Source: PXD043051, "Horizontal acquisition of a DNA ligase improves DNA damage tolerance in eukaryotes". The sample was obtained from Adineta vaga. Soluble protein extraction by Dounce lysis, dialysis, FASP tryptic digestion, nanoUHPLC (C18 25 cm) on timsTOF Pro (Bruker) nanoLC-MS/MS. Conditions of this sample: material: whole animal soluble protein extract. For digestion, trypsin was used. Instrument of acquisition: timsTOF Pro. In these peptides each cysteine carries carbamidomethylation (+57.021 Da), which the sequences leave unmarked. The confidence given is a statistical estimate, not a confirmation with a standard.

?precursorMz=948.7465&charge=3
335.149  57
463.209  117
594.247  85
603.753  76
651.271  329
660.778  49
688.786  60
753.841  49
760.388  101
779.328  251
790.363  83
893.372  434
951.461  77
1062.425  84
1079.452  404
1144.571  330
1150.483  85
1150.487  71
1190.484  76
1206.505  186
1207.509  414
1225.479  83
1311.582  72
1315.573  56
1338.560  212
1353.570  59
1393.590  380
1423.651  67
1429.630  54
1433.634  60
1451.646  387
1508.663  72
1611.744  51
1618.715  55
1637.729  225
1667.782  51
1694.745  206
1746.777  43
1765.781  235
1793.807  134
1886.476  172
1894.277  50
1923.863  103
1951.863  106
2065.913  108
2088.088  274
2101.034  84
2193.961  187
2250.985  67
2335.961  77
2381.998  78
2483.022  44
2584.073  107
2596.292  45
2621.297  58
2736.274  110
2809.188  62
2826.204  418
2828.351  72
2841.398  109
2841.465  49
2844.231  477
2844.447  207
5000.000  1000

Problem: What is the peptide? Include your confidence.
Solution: LFTFCDHCGSLLWGAWNQGMQCR
Match confidence: near certain

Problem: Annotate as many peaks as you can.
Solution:
- prec, 2844.231
- y7, 893.372
- y10, 1207.509
- y8, 1079.452
- b12, 1451.646
- y11, 1393.590
- y5, 651.271
- y6, 779.328
- b15, 1765.781
- b13, 1637.729
- b11, 1338.560
- b14, 1694.745
- b18, 2193.961
- y3, 463.209
- b17, 2065.913
- y21, 2584.073
- b16, 1951.863
- a16, 1923.863
- y4, 594.247
- y8-NH3, 1062.425
- b10, 1225.479
- y19, 2335.961
- y10-NH3, 1190.484
- y9, 1150.487
- a12, 1423.651
- b19, 2250.985
- b12-H2O, 1433.634
- y11-NH3++, 688.786
- y2, 335.149
- b11-H2O++, 660.778
- y12++, 753.841
- y20, 2483.022
- y15-NH3, 1746.777